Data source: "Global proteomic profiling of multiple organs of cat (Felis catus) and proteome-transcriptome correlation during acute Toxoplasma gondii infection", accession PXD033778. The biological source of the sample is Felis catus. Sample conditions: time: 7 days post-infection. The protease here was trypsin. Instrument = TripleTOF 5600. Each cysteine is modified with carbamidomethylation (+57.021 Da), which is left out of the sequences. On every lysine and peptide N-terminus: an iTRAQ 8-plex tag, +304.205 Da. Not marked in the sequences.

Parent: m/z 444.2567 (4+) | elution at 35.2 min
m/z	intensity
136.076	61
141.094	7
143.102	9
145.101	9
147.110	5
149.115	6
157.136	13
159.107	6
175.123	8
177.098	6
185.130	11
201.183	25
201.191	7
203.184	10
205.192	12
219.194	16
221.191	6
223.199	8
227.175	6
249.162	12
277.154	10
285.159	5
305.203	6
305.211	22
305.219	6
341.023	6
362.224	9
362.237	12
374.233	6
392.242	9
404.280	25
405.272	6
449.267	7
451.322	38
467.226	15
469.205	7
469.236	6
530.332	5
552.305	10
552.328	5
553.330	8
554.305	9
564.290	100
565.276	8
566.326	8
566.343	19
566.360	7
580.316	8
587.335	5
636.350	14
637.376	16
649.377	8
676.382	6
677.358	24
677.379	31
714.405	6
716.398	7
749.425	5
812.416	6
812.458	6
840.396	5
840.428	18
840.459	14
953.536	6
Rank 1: SGDLYILAADK
Est. probability: 99%
Other candidates: -
Modifications: only the fixed ones | Calculated mass: 1773.0134 Da | Mass error: -8.8 ppm | Cleavages seen: 9 of 10 | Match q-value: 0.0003 | Observed mass: 1772.998 Da | Residues whose order the peaks leave open: L7-A8
Fragment assignments:
136.076 → imm. Y
305.211 → tag ion
392.242 → b1
449.267 → b2
451.322 → y1
564.290 → b3
566.343 → y2
637.376 → y3
649.377 → a4
677.379 → b4
840.428 → b5
953.536 → b6